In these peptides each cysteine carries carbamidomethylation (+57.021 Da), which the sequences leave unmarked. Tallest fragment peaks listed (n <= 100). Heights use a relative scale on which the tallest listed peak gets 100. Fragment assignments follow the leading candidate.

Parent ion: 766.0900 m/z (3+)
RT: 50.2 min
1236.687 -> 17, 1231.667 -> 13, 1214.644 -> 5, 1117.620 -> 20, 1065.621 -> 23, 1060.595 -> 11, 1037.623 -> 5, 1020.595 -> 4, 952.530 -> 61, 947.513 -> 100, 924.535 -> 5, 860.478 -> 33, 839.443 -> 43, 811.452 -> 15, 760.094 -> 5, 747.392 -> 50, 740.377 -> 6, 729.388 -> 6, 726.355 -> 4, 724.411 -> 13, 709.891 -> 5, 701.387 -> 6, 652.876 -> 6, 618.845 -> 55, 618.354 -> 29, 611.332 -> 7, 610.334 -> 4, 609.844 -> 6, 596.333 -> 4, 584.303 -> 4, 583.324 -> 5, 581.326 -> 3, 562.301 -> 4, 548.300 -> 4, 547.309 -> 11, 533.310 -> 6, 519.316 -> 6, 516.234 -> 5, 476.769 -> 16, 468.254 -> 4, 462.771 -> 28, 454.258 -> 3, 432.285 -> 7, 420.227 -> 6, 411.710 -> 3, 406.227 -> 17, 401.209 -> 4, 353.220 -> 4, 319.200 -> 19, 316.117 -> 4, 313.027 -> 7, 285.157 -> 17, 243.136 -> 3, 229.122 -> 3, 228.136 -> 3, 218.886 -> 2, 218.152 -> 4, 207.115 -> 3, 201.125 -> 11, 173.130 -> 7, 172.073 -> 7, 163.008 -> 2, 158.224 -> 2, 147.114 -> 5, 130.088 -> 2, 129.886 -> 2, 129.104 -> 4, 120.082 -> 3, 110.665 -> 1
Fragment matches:
147.114: y1 +K
218.152: y2 +A
319.200: y3 +T
432.285: y4 +I
547.309: y5 +D
618.354: y6 +A
747.392: y7 +E
860.478: y8 +L
947.513: y9 +S
1060.595: y10 +L
1117.620: y11 +G
1231.667: y12 +N
285.157: b4²⁺
740.377: b6 +GN
839.443: b7 +V
420.227: b7²⁺
952.530: b8 +L
476.769: b8²⁺
1065.621: b9 +L
533.310: b9²⁺
1236.687: b11 +NG
618.845: b11²⁺
129.104: y1-H2O
130.088: y1-NH3
201.125: y2-NH3
729.388: y7-H2O
1214.644: y12-NH3
411.710: b7-NH3²⁺
468.254: b8-NH3²⁺
581.326: b10-H2O²⁺
609.844: b11-H2O²⁺
610.334: b11-NH3²⁺
709.891: b13-H2O²⁺
811.452: a7
924.535: a8
1037.623: a9
760.094: precursor-H2O³⁺
172.073: int. GN
228.136: int. LN
229.122: int. DI
243.136: int. LE
316.117: int. EAD
401.209: int. SLEA
Candidates, best first:
* (+42.01)-EQLRGNVLLNGLSLEADITAK (90%)
PTMs: acetylation on the N-terminus; Chemical formula: C99H170N28O34; Precursor mass error: +2.1 ppm; Share of listed intensity explained: 81%; Bonds covered: 16 of 20; Measured neutral mass: 2295.248 Da

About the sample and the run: The biological source of the sample is Homo sapiens. MS/MS fragmentation: HCD.